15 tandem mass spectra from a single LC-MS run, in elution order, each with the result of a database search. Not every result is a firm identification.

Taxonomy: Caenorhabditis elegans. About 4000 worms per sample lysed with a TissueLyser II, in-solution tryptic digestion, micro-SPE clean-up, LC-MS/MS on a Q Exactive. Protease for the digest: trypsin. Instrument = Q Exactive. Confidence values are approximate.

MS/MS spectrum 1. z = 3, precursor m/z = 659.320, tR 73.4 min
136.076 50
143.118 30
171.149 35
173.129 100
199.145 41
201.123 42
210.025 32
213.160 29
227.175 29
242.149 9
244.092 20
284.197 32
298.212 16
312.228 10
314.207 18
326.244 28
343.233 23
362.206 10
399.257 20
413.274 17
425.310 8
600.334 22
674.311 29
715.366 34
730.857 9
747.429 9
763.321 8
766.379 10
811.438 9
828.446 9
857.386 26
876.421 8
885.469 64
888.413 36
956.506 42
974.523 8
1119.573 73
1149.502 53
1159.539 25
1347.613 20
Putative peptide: TVGADALGMSTC(cam)HEVTVAR via the M+1 peak (very likely)
Matched peaks: 173.129 a2 | 201.123 b2 | 242.149 ALG internal | 244.092 GAD internal | 674.311 y12^2 | 730.857 y13^2 | 766.379 y14^2 | 811.438 y7 | 1159.539 y10 | 1347.613 y12

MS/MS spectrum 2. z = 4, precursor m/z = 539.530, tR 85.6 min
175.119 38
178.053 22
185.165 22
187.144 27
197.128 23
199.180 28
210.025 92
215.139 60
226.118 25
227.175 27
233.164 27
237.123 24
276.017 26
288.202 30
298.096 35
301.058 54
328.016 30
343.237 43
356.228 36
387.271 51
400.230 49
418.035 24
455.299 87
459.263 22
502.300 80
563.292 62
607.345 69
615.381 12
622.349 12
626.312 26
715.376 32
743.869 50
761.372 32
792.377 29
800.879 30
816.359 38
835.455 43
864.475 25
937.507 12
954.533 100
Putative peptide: NKIVVDSFC(cam)HPQNLDVIR via the M+1 peak (near certain)
Matched peaks: 175.119 y1 | 226.118 b2-NH3 | 288.202 y2 | 356.228 b3 | 387.271 y3 | 455.299 b4 | 502.300 y4 | 615.381 y5 | 626.312 y10^2 | 761.372 b13-H2O^2 | 800.879 y13^2 | 937.507 y8-NH3 | 954.533 y8

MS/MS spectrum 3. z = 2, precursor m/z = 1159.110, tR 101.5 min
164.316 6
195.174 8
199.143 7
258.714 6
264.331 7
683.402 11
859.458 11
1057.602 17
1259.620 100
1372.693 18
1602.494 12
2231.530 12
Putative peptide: VVLDKQNFLPSESAGGVELSAR via the M+1 peak (toss-up)
Matched peaks: 199.143 b2 | 683.402 b6 | 859.458 y9 | 1057.602 b9 | 1259.620 y13 | 1372.693 y14

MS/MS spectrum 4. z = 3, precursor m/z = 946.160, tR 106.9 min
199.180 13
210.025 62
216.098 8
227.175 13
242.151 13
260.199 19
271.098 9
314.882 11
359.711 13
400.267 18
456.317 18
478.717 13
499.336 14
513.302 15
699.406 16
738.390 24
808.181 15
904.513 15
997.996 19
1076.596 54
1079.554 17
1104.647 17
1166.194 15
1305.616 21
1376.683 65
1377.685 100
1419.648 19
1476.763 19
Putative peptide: ILSQVHYYEDGNVQLFSEKEPVLK via the M+1 peak (very likely)
Matched peaks: 199.180 a2 | 227.175 b2 | 260.199 y2 | 456.317 y4 | 997.996 y17^2 | 1076.596 y9 | 1079.554 y18^2 | 1305.616 b11 | 1419.648 b12

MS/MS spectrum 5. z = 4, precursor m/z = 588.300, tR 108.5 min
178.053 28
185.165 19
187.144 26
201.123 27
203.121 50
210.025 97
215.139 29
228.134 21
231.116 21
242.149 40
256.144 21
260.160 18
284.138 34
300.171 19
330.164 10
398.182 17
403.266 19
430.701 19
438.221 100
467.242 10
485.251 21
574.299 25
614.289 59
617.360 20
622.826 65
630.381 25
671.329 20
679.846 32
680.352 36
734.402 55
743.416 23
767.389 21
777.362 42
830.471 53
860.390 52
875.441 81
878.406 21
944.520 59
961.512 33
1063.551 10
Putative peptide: HFTVEYTINPWMGGVVDKQK via the M+1 peak (near certain)
Matched peaks: 330.164 TVE internal | 398.182 NPW internal | 403.266 y3 | 430.701 b7-H2O^2 | 467.242 b4-H2O | 485.251 b4 | 574.299 y10^2 | 614.289 b5 | 617.360 y5 | 622.826 y11^2 | 671.329 y12-NH3^2 | 679.846 y12^2 | 680.352 y12^2 isotope | 777.362 b6 | 830.471 y8 | 860.390 b7-H2O | 878.406 b7 | 961.512 y9

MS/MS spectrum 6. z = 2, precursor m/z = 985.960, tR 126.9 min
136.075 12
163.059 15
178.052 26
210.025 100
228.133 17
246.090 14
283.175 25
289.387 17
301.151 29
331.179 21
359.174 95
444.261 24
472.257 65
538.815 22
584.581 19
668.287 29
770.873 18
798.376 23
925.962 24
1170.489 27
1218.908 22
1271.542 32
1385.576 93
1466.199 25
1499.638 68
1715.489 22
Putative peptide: IGGMIINTC(cam)GWVDGEGYK via the M+1 peak (very likely)
Matched peaks: 136.075 imm(Y) | 228.133 b3 | 246.090 GGM internal | 331.179 a4 | 359.174 b4 | 444.261 a5 | 472.257 b5 | 668.287 y6 | 1170.489 y10 | 1271.542 y11 | 1385.576 y12

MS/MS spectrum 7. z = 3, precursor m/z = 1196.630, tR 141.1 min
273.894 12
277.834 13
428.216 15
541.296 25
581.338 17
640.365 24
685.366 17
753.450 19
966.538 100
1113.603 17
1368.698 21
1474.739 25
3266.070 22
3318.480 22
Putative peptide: LVAGEAVLVGVN(deam)VDHDTLVQAGSTQFPLAQNQPAK (long shot) or LVAGEAVLVGVNVDHDTLVQ(deam)AGSTQFPLAQNQPAK (long shot) or LVAGEAVLVGVNVDHDTLVQAGSTQ(deam)FPLAQNQPAK (long shot) or LVAGEAVLVGVNVDHDTLVQAGSTQFPLAQNQPAK via the M+1 peak (long shot)
Matched peaks for the leading candidate: 541.296 b6 | 640.365 b7 | 685.366 y6 | 753.450 b8 | 966.538 y9 | 1113.603 y10 | 1368.698 y26^2 | 1474.739 y28^2

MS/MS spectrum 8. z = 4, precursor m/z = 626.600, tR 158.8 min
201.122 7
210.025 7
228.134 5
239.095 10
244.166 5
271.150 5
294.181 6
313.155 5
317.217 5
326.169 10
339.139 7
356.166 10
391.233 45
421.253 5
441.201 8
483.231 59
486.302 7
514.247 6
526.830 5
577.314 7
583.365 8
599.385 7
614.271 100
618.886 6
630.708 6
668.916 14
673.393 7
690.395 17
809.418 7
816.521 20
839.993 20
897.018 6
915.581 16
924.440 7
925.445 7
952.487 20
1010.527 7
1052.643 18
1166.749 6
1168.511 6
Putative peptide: NRPDMPLDDIVALHVSLVSLAVK via the M+1 peak (near certain)
Matched peaks: 201.122 SL internal | 271.150 b2 | 317.217 y3 | 326.169 PLD internal | 356.166 b6^2 | 421.253 VALH internal | 441.201 PLDD internal | 483.231 b4 | 526.830 y10^2 | 583.365 y11^2 | 599.385 y6-NH3 | 614.271 b5 | 618.886 y12^2 | 816.521 y8 | 839.993 y16^2 | 915.581 y9 | 1052.643 y10

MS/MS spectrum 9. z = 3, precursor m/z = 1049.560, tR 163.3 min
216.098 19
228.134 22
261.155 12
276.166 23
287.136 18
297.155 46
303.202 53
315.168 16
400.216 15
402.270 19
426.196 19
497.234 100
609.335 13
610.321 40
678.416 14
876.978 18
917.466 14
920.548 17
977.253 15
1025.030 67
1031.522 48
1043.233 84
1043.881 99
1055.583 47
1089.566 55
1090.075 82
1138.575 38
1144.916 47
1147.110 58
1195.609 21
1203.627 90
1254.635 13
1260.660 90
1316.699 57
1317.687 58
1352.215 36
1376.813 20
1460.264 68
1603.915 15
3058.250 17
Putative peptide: QVSQALIDLETNDDVQSQLKELYIVGVK via the M+1 peak (very likely)
Matched peaks: 216.098 SQ internal | 228.134 b2 | 287.136 SQA internal | 297.155 b3-H2O | 303.202 y3 | 315.168 b3 | 400.216 SQAL internal | 402.270 y4 | 426.196 b4-NH3 | 497.234 b5-NH3 | 609.335 b6-H2O | 610.321 b6-NH3 | 678.416 y6 | 920.548 y8 | 1025.030 y18^2 | 1043.233 prec-H2O^3 | 1089.566 y19^2 | 1090.075 y19^2 isotope | 1203.627 y21^2 | 1316.699 y23^2 | 1352.215 y24^2 | 1376.813 y12 | 1603.915 y14

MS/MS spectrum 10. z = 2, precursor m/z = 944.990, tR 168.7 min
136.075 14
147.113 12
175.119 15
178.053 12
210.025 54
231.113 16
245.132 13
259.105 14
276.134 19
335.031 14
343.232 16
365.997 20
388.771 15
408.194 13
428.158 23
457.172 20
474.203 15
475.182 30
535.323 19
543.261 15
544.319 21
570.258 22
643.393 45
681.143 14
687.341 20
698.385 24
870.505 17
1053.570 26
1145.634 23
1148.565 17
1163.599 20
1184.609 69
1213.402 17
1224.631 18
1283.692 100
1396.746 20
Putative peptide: QFDTIVMANLGYFQLK via the M+1 peak (near certain)
Matched peaks: 136.075 imm(Y) | 147.113 y1 | 259.105 b2-NH3 | 276.134 b2 | 475.182 b4-NH3 | 535.323 y4 | 698.385 y5 | 1053.570 y9 | 1184.609 y10

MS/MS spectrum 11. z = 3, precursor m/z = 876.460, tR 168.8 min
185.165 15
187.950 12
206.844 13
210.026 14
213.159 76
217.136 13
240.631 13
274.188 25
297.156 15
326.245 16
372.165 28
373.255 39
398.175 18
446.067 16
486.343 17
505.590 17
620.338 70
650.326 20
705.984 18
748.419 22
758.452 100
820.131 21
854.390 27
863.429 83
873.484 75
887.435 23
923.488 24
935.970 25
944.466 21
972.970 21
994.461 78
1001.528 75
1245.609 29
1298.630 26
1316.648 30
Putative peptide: VLIAVEELENSLADEQDGSQIVVR via the M+1 peak (likely) or VLIAVEELEN(deam)SLADEQDGSQIVVR (long shot)
Matched peaks for the leading candidate: 185.165 a2 | 213.159 b2 | 274.188 y2 | 326.245 b3 | 373.255 y3 | 486.343 y4 | 758.452 y7 | 873.484 y8 | 1001.528 y9 | 1245.609 y11 | 1298.630 y12-H2O | 1316.648 y12

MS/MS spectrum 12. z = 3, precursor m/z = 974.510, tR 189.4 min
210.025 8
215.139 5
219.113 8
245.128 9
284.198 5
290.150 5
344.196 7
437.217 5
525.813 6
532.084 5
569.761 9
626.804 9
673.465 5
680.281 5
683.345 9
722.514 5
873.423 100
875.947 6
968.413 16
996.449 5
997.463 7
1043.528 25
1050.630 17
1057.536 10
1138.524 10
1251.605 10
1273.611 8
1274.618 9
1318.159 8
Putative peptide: AIHEAMDAEIGLIVAITEGIPQQDMVR via the M+1 peak (toss-up)
Matched peaks: 215.139 IT internal | 284.198 IGL internal | 437.217 y7^2 | 569.761 b11^2 | 873.423 y7 | 968.413 b9 | 1043.528 y9 | 1138.524 b11 | 1251.605 b12 | 1273.611 y11 | 1274.618 y11 isotope

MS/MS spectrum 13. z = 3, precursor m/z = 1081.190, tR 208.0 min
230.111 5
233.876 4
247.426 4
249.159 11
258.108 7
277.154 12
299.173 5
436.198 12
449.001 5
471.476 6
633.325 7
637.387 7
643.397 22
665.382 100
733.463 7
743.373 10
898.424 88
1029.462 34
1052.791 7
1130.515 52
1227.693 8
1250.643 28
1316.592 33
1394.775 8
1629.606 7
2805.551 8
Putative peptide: VGAMIEAAASAGANVIGLQEAWTMPFAFC(cam)TR via the M+1 peak (long shot) or VGAMIEAAASAGAN(deam)VIGLQEAWTMPFAFC(cam)TR (long shot) or VGAMIEAAASAGANVIGLQ(deam)EAWTMPFAFC(cam)TR (long shot)
Matched peaks for the leading candidate: 258.108 QE internal | 299.173 GLQ internal | 436.198 y3 | 743.373 b8 | 898.424 y7 | 1029.462 y8 | 1130.515 y9 | 1316.592 y10

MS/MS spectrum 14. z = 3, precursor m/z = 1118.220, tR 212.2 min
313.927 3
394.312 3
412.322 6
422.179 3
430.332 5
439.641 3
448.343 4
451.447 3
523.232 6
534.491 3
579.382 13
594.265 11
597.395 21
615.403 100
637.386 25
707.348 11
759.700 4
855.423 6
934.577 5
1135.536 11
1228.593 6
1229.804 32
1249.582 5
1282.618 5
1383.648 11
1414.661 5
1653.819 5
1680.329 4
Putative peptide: NDIGIIAAHGEQVADFGFLTFADELLATC(cam)SR via the M+1 peak (toss-up)
Matched peaks: 422.179 y3 | 523.232 y4 | 594.265 y5 | 707.348 y6 | 1135.536 y10 | 1282.618 y11 | 1383.648 y12

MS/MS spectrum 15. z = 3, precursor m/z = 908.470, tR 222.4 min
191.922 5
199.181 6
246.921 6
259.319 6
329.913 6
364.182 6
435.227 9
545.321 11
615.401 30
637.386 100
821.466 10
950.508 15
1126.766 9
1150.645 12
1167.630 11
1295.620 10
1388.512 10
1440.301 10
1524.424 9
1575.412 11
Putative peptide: SLFSPTATEPIEVEATVEYLADLVK via the M+1 peak (toss-up)
Matched peaks: 435.227 b4 | 545.321 y5 | 821.466 y7 | 950.508 y8 | 1150.645 y10